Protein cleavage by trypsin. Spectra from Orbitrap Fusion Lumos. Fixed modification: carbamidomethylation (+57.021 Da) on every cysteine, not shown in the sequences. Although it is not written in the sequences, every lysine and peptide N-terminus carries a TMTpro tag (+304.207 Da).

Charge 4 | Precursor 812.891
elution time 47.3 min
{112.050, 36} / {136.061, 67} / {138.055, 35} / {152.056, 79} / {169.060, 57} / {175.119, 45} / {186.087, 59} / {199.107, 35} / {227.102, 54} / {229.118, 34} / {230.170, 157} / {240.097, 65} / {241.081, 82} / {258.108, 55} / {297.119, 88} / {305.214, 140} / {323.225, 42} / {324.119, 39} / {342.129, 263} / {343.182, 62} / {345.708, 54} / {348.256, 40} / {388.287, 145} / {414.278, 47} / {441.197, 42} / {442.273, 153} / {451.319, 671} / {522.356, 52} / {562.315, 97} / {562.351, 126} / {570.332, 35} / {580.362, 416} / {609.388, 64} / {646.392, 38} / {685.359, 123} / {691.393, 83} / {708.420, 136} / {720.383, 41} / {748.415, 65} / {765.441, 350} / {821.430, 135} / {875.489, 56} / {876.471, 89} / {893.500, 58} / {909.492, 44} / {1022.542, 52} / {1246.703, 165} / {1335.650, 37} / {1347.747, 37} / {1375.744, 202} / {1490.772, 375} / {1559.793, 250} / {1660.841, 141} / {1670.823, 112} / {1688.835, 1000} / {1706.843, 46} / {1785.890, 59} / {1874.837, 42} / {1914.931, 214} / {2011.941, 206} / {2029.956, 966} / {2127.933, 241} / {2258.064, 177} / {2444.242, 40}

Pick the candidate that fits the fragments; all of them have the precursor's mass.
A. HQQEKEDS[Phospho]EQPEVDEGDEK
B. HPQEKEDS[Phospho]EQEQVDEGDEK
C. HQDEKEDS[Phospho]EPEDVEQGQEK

Pick C, HQDEKEDS[Phospho]EPEDVEQGQEK.

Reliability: 99%
Fragment annotation:
| m/z | ion |
|---|---|
| 1688.835 | b9-H3PO4 |
| 2029.956 | b12-H3PO4 |
| 451.319 | y1 |
| 580.362 | y2 |
| 1490.772 | b7 |
| 765.441 | y4 |
| 342.129 | internal PED |
| 1559.793 | b8-H3PO4 |
| 2127.933 | b12 |
| 1914.931 | b11-H3PO4 |
| 1375.744 | b6 |
| 2258.064 | b14-H3PO4 |
| 1246.703 | b5 |
| 442.273 | b1 |
| 305.214 | cleaved tag |
| 708.420 | y3 |
| 562.351 | y2-H2O |
| 685.359 | b3 |
| 876.471 | y5-NH3 |
| 691.393 | y3-NH3 |
| 748.415 | y4-NH3 |
| 240.097 | internal EQ-H2O |
| 343.182 | b3++ |
| 1785.890 | b10-H3PO4 |
| 186.087 | internal QG |
| 893.500 | y5 |
| 875.489 | y5-H2O |
| 258.108 | internal EQ |
| 227.102 | internal EP |
| 345.708 | y3-H2O++ |
| 1022.542 | y6 |
| 414.278 | a1 |
| 441.197 | internal PEDV |
| 324.119 | internal PED-H2O |
| 1347.747 | a6 |
| 199.107 | internal EP-CO |
| 570.332 | b2 |
| 229.118 | internal VE |